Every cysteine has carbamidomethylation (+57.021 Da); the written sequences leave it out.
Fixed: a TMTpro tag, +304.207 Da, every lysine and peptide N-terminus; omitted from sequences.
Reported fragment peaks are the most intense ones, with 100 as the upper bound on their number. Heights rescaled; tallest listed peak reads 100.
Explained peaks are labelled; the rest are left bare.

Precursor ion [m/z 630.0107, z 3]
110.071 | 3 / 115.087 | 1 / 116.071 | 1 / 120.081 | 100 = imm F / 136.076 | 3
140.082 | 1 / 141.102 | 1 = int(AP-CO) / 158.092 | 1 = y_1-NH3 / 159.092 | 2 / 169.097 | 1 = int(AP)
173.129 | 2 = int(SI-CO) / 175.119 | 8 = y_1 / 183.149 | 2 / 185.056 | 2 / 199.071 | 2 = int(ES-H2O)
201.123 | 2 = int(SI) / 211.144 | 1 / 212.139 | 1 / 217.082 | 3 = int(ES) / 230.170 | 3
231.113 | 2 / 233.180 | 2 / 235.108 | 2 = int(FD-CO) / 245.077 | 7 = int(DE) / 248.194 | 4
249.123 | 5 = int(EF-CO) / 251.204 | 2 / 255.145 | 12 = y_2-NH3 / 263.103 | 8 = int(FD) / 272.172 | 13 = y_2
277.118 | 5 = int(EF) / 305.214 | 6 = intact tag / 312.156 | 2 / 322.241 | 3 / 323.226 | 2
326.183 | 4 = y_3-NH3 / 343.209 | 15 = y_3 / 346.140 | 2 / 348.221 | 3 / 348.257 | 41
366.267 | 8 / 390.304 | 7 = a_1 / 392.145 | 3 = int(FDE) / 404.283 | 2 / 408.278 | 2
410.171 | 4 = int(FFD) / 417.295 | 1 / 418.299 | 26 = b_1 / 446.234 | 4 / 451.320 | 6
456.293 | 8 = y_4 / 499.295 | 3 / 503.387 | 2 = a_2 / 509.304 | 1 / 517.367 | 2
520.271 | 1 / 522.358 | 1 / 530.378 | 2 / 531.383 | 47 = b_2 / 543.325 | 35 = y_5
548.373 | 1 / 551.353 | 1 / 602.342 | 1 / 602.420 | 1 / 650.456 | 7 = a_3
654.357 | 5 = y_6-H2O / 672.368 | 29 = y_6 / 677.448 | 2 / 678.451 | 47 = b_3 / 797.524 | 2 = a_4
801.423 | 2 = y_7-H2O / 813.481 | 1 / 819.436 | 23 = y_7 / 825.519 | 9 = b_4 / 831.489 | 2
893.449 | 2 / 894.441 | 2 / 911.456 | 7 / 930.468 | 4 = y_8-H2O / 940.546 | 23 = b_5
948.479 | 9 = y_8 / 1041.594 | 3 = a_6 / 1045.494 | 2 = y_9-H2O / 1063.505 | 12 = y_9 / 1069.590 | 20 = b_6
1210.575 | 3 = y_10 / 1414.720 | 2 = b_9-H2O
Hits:
1. ILFFDEFESIAPR [confident]
Chemical formula: C84[13C]7H135N17[15N]2O24 | Monoisotopic mass: 1887.0103 Da | Mass error: -0.0 ppm | Intensity explained: 79% | Protein: Peroxisomal ATPase PEX1 (Pex1, D3ZZB2) | Position in protein: 936-948 | Organism: Rattus norvegicus | Specificity: one end was not made by the enzyme

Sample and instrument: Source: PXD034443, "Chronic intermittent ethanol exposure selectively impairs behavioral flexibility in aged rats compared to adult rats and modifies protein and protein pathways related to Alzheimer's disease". Taxon: Rattus norvegicus. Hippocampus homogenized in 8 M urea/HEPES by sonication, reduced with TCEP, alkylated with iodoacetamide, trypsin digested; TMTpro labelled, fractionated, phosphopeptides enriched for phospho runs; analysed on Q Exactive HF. Experimental condition: material: hippocampus; time: aged (70 weeks old at start); tmt mix: ethanol gavage and water gavage rats; fraction: 9. Protein digestion was performed with trypsin. Measured on Q Exactive HF.